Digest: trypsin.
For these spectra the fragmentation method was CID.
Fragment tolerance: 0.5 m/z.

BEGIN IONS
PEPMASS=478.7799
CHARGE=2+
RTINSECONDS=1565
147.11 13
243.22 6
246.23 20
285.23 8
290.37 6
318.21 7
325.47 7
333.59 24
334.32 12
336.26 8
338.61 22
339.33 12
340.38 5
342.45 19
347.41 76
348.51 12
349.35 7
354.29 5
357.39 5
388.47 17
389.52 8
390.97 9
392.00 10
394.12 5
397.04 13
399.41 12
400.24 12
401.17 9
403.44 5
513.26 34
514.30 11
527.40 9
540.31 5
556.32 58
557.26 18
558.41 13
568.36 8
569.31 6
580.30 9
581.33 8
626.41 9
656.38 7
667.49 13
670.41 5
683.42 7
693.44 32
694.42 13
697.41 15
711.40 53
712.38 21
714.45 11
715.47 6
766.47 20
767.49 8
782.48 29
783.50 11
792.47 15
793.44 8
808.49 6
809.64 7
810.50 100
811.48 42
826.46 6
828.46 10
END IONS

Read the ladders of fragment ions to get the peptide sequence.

The 2+ precursor at m/z 478.7799 corresponds to a neutral mass of 955.545 Da.

Reading the y ions from the C-terminus, with water plus a proton (19.018) as the start:
y1 147.11: +128.09 = K/Q
y2 246.23: +99.12 = V
y3 347.41: +101.18 = T
y5 558.41: +211.00 = a gap that may be N + P (this step gives no order)
y6 714.45: +156.04 = R
Interval from the last y ion to the full peptide (MH+): 242.10 = a gap that may be E + L/I, or K/Q + N (this step gives no order)

b series, N-terminal residue first, counted from a proton (1.007):
b2 243.22: +242.21 = a gap that may be E + L/I, or K/Q + N (this step gives no order)
b3 399.41: +156.19 = R
b4 513.26: +113.85 = N
b6 711.40: +198.14 = a gap that may be P + T, or V + V (this step gives no order)
b7 810.50: +99.10 = V
Last b ion to whole peptide (MH+, less water): 128.04 = K/Q

b 513.26 plus y 347.41 differs from the neutral mass plus two protons by 96.89 = P

These singly charged ions give only part of the sequence: {242.21}RNPTV(K/Q).

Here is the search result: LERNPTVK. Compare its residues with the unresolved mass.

The gap of 242.21 is LE, calculated 242.127.
Its calculated mass is 955.545 Da, and the precursor gives 955.545.

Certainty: very strong
Annotated peaks: 147.11 y1+, 246.23 y2+, 347.41 y3+, 558.41 y5+, 714.45 y6+, 243.22 b2+, 399.41 b3+, 513.26 b4+, 711.40 b6+, 810.50 b7+, 540.31 y5-H2O+, 697.41 y6-NH3+, 826.46 y7-NH3+, 693.44 b6-H2O+, 792.47 b7-H2O+, 683.42 a6+, 782.48 a7+, 514.30 b4+ 13C, 712.38 b6+ 13C, 715.47 y6+ 13C, 811.48 b7+ 13C